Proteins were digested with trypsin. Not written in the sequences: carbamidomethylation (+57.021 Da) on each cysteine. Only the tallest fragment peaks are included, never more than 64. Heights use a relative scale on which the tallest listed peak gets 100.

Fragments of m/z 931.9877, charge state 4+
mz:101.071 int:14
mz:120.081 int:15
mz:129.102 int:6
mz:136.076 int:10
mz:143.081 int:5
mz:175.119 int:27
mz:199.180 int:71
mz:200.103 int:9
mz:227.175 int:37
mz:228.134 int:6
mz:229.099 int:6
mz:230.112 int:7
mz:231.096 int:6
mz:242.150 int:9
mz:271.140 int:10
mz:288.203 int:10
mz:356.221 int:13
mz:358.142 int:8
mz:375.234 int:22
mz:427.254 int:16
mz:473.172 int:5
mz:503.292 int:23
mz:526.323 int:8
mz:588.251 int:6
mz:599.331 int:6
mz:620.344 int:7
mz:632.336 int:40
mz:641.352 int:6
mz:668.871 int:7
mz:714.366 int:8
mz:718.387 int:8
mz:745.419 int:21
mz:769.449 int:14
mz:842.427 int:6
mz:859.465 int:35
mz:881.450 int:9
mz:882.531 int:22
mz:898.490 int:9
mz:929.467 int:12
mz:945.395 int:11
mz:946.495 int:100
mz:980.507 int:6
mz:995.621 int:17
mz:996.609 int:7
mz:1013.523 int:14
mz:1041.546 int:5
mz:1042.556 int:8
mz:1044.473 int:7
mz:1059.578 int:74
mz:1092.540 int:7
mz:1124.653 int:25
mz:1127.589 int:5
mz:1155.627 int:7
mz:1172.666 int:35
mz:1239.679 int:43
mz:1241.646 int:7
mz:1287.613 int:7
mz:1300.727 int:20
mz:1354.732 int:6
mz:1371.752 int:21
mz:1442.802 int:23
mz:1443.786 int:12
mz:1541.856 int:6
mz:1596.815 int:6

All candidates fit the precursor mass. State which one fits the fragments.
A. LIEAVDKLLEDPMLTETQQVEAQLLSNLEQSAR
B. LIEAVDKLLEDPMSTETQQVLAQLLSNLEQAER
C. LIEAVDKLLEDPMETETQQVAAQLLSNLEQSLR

Candidate C.

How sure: 0.99
Assignments:
y1 +R	175.119
y2 +L	288.203
y3 +S	375.234
y4 +Q	503.292
y5 +E	632.336
y6 +L	745.419
y7 +N	859.465
y8 +S	946.495
y9 +L	1059.578
y10 +L	1172.666
y11 +Q	1300.727
y12 +A	1371.752
y13 +A	1442.802
y14 +V	1541.856
b2 +LI	227.175
b3 +E	356.221
b4 +A	427.254
b5 +V	526.323
b6 +D	641.352
b7 +K	769.449
b8 +L	882.531
b9 +L	995.621
b10 +E	1124.653
b11 +D	1239.679
b11 2+	620.344
b12 2+ +P	668.871
b14 +ME	1596.815
b19 2+	1092.540
y7-NH3	842.427
y8-NH3	929.467
y9-NH3	1042.556
y10-NH3	1155.627
y12-NH3	1354.732
a2	199.180
int AA	143.081
int AQ	200.103
int QV	228.134
int PM	229.099
int TQ	230.112
int ET	231.096
int QL	242.150
int AAQ	271.140
int PME	358.142
int EDPM	473.172
Q immonium	101.071
Likely co-fragmented peptide: YFAGNLASGGAAGATSLCFVYPLDFAR, charge 3, m/z 932.79; its peaks: y6 718.387, y7 881.450, y9 1127.589, y10 1287.613